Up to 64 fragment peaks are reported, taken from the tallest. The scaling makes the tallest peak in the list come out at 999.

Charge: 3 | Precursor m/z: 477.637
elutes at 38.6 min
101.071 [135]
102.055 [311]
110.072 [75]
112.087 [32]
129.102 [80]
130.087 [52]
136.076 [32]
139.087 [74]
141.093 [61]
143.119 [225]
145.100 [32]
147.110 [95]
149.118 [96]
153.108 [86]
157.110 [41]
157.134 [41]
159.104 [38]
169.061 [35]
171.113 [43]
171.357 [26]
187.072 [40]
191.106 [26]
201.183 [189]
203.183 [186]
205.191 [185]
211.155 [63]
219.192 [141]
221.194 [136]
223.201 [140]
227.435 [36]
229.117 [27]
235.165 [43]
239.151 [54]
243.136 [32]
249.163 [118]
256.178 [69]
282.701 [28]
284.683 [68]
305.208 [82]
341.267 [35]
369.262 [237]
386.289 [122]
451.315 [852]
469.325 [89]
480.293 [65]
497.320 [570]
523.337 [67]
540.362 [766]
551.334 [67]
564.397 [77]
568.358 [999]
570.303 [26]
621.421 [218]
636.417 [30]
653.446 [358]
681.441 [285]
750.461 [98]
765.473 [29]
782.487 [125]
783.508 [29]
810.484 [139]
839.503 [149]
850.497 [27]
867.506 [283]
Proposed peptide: RVLQALEGLK[+304.2054]
Estimated confidence: firm
Modifications: an iTRAQ 8-plex tag on K10
Theoretical neutral mass: 1429.8924 Da
Bond coverage: 8 of 9
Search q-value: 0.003
Neutral mass: 1429.889 Da
Residues whose order the peaks leave open: R1-V2
Assignments: 568.358 -> b5, 451.315 -> y1, 540.362 -> a5, 497.320 -> b4, 653.446 -> a6, 102.055 -> imm(E), 681.441 -> b6, 867.506 -> b8, 369.262 -> b3, 143.119 -> int(GL-28), 621.421 -> y3, 810.484 -> b7, 101.071 -> imm(Q), 782.487 -> a7, 249.163 -> b4(2+), 750.461 -> y4, 469.325 -> a4, 564.397 -> y2, 256.178 -> b2, 284.683 -> b5(2+), 551.334 -> b5-17, 480.293 -> b4-17, 239.151 -> b2-17, 171.113 -> int(GL), 187.072 -> int(EG), 169.061 -> int(EG-18), 341.267 -> a3, 112.087 -> imm(R-17), 243.136 -> int(LE), 282.701 -> y2(2+)

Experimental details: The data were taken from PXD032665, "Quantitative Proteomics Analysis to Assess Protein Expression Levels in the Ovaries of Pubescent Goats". Taxon: Capra hircus. Peptides were produced with trypsin as the protease. Spectrometer: Q Exactive HF.